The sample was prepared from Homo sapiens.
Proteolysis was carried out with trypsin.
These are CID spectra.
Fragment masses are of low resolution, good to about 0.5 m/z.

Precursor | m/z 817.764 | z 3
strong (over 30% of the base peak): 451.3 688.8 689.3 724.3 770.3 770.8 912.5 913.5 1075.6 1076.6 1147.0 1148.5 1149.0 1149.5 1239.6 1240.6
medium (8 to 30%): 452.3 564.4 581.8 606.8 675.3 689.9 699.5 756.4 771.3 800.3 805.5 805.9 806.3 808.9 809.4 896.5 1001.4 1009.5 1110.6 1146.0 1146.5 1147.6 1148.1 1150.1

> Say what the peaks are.
451.3: y1, 564.4: y2, 724.3: y3, 912.5: y5, 1075.6: y6, 606.8: y7(2+), 896.5: b5, 1009.5: b6, 1110.6: b7, 1239.6: b8, 689.3: b9(2+), 770.8: b10(2+), 1001.4: b14(2+), 913.5: y5+i, 1076.6: y6+i, 1240.6: b8+i

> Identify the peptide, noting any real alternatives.
1) [+304.2071]-FTNTQITEHYSTC[+57.0215]IK[+304.2071], almost certain

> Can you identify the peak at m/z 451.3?
The peak at m/z 451.3 belongs to y1, i.e. the last residue (K), charge 1+.

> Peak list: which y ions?
y1, y2, y3, y5, y6 and y7.

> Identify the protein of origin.
Condensin complex subunit 2 (NCAPH, Q15003), residues 102 to 116.

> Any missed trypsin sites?
No, none.